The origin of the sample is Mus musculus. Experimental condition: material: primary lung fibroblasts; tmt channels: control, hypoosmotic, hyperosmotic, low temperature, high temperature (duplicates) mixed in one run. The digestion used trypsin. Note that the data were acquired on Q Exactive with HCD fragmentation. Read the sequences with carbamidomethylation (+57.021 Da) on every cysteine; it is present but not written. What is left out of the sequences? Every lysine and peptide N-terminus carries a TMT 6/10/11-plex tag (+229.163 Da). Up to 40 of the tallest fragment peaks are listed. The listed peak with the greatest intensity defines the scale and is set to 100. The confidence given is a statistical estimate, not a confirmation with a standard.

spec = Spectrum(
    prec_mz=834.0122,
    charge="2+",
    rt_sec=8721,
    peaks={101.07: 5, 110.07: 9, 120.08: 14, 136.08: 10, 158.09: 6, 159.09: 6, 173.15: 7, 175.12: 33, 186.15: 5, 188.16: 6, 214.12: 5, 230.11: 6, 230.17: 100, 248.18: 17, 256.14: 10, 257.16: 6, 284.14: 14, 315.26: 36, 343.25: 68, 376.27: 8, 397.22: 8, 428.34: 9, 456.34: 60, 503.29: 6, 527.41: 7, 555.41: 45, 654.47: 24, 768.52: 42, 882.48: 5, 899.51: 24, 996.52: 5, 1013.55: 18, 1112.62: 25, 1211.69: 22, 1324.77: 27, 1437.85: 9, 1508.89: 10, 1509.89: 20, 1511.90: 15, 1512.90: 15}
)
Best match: LLVVNPWLTQVR - 99%
Modified residues: only the fixed ones; Formula: C76[13C]4H132N19[15N]O18; Theoretical neutral mass: 1666.0133 Da; Share of listed intensity explained: 81%; From protein: Low-density lipoprotein receptor-related protein 2 (Lrp2, A2ARV4); Location: 4310-4321; Taxon: Mus musculus; Neutral mass: 1666.010 Da; Stretches of unproven order: P6-L8, T9-V11
Annotated peaks:
mz,ion
175.12,y1+
503.29,y4+
899.51,y7+
1013.55,y8+
1112.62,y9+
1211.69,y10+
1324.77,y11+
343.25,b1+
456.34,b2+
555.41,b3+
654.47,b4+
768.52,b5+
158.09,y1-NH3+
257.16,y2-NH3+
882.48,y7-NH3+
996.52,y8-NH3+
315.26,a1+
428.34,a2+
527.41,a3+
214.12,internal VN
230.11,internal TQ
256.14,internal PW-CO
284.14,internal PW
397.22,internal PWL
101.07,immonium Q
159.09,immonium W
230.17,cleaved tag